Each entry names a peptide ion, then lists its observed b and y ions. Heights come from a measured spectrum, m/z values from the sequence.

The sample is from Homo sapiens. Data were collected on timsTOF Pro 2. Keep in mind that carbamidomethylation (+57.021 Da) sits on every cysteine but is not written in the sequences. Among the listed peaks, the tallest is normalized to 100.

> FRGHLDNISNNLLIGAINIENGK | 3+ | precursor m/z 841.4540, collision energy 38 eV
318.177 = 22 = y3 | 447.220 = 32 = y4 | 498.257 = 25 = b4 | 560.304 = 28 = y5 | 577.789 = 9 = b10(2+) | 611.341 = 28 = b5 | 634.810 = 31 = b11(2+) | 674.347 = 13 = y6
691.352 = 71 = b12(2+) | 747.894 = 34 = b13(2+) | 785.433 = 100 = y15(2+) | 804.436 = 22 = b14(2+) | 832.947 = 31 = b15(2+) | 840.411 = 22 = b7 | 841.975 = 20 = y16(2+) | 858.468 = 30 = y8
868.466 = 24 = b16(2+) | 915.489 = 35 = y9 | 925.008 = 29 = b17(2+) | 953.495 = 24 = b8 | 1028.573 = 18 = y10 | 1141.658 = 7 = y11 | 1154.570 = 3 = b10 | 1254.742 = 23 = y12
1268.613 = 11 = b11 | 1368.785 = 17 = y13 | 1381.697 = 22 = b12

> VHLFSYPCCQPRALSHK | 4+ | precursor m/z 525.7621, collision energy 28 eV
237.135 = 29 = b2 | 284.172 = 39 = y2 | 292.663 = 47 = b5(2+) | 350.219 = 45 = b3 | 484.288 = 33 = y4 | 497.287 = 29 = b4 | 548.788 = 100 = y9(2+) | 555.325 = 30 = y5
584.319 = 20 = b5 | 628.803 = 51 = y10(2+) | 677.329 = 53 = y11(2+) | 747.382 = 11 = b6 | 773.358 = 22 = b12(2+) | 808.479 = 18 = y7 | 936.537 = 18 = y8

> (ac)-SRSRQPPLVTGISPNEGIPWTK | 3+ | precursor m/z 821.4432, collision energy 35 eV
531.293 = 100 = y4 | 532.304 = 45 = b9(2+) | 644.377 = 62 = y5 | 657.343 = 53 = b5 | 701.398 = 31 = y6 | 711.397 = 35 = b13(2+) | 881.466 = 40 = b16(2+) | 903.493 = 33 = y17(2+)
909.977 = 30 = b17(2+) | 966.518 = 70 = b18(2+) | 967.523 = 43 = y18(2+)